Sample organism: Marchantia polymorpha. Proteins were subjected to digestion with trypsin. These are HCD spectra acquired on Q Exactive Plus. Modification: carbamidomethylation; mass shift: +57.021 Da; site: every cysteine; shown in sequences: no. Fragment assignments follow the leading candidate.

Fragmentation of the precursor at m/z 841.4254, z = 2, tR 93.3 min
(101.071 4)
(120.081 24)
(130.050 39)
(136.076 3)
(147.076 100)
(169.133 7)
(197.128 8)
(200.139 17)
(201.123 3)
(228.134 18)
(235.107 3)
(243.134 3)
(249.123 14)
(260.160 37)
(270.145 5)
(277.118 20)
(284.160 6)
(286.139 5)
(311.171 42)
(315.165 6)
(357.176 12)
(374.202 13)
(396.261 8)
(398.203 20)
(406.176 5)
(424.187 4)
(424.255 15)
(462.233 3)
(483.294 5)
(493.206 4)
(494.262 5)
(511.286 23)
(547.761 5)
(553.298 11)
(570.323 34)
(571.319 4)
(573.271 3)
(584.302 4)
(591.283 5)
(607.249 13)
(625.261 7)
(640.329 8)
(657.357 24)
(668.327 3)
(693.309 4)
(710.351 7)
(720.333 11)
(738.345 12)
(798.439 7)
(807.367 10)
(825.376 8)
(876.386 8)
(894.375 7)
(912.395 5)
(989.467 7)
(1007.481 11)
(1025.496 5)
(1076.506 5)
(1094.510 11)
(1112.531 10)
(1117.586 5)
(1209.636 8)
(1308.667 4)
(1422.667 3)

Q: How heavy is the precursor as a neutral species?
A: By the relation M = (m/z − 1.00728) × 2, M is 1680.836 Da.

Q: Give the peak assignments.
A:
101.071,imm Q
120.081,imm F
130.050,y1-NH3
147.076,y1
169.133,PV-CO internal
197.128,PV internal
200.139,NI-CO internal
201.123,LS internal
228.134,NI internal
235.107,FS internal
243.134,y2-NH3
249.123,a2
260.160,y2
277.118,b2
284.160,SPV internal
311.171,PVN internal
315.165,SGGL internal
357.176,y3-NH3
374.202,y3
398.203,SPVN internal
406.176,b3-H2O
424.187,b3
424.255,PVNI internal
493.206,b4-H2O
553.298,y5-NH3
570.323,y5
607.249,b6-H2O
625.261,b6
640.329,y6-NH3
657.357,y6
710.351,a7
720.333,b7-H2O
738.345,b7
807.367,b8-H2O
825.376,b8
1007.481,b10-H2O
1025.496,b10
1094.510,b11-H2O
1112.531,b11

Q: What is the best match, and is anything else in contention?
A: {"EFFSGGLSSISPVNIQ": "99%"}

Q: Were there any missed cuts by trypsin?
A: Missed cleavages: none.

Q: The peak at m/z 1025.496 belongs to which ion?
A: m/z 1025.496 is assigned as b10, that is, the first 10 residues (EFFSGGLSSI), charge 1+.